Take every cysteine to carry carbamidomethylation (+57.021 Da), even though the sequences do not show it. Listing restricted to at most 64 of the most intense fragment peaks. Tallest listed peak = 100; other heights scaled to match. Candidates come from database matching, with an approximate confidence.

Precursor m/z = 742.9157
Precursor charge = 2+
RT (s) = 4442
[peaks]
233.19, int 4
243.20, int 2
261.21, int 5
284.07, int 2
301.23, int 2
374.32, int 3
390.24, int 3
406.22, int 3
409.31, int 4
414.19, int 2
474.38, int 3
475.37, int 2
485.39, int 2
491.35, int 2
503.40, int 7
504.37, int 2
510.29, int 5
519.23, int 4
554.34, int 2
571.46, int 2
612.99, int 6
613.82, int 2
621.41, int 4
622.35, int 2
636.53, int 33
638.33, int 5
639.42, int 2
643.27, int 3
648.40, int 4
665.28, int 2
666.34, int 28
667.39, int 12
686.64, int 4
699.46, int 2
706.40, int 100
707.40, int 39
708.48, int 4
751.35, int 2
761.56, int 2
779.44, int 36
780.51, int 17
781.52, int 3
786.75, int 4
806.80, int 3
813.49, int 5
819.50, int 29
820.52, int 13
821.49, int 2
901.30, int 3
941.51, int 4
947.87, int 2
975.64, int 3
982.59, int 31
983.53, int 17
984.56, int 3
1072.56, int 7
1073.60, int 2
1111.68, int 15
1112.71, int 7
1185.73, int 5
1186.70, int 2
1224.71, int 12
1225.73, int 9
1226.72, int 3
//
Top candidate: IFLEYIPVTFSR (prob. 99%)
Calculated monoisotopic mass: 1483.8075 Da; Precursor error: +6.3 ppm; Residues the ladder does not order: I1-F2, P7-V8, F10-R12
Fragment matches: a2 (233.19) | b2-H2O (243.20) | b2 (261.21) | b3 (374.32) | y3 (409.31) | b4-H2O (485.39) | b4 (503.40) | b4 M+1 (504.37) | y4 (510.29) | y10++ (612.99) | a5 (638.33) | b5-H2O (648.40) | b5 (666.34) | b5 M+1 (667.39) | y6 (706.40) | y6 M+1 (707.40) | b6-H2O (761.56) | b6 (779.44) | b6 M+1 (780.51) | y7 (819.50) | y7 M+1 (820.52) | b8 (975.64) | y8 (982.59) | y8 M+1 (983.53) | y9 (1111.68) | y9 M+1 (1112.71) | y10 (1224.71) | y10 M+1 (1225.73)

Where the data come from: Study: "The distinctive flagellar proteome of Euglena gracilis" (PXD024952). Species of origin: Euglena gracilis. Digestion: trypsin. Note that the data were acquired on LTQ Orbitrap Velos with CID fragmentation. Low-resolution MS/MS; allow 0.5 m/z on fragment masses.